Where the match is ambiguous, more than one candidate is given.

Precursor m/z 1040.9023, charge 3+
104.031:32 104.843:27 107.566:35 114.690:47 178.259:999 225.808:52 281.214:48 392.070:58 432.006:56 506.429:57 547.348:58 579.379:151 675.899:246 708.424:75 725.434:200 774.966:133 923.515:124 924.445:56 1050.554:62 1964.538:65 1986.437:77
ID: [TMTpro]-VK[TMTpro]EQQEVVFNC[Carbamidomethyl]EVNTEGAK[TMTpro] (90%)
Mods: a TMTpro tag on the N-terminus, a TMTpro tag on K2, carbamidomethylation on C11 and a TMTpro tag on K19 | Chemical formula: C117[13C]21H225N29[15N]6O43S | Monoisotopic mass: 3119.6743 Da | Error: +3.5 ppm | Cleavages seen: 7 of 18 | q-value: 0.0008 | From protein: Titin (Ttn, A2ASS6) | Location: 14440-14458 | Protein's organism: Mus musculus | Residues the ladder does not order: V1-Q4, Q5-E6, F9-V13, N14-T15, G17-K19
Peaks accounted for:
| m/z | ion |
|---|---|
| 547.35 | b4²⁺ |
| 579.38 | y3 |
| 675.90 | b6²⁺ |
| 708.42 | y4 |
| 725.43 | b7²⁺ |
| 774.97 | b8²⁺ |
| 923.52 | y6 |

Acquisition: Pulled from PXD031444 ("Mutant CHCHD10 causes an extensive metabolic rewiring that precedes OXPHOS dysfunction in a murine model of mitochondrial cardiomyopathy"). Taxonomy: Mus musculus. Sample details: material: heart. The protease used was trypsin. Peptides were fragmented with HCD and the spectra were recorded on Orbitrap Fusion Lumos.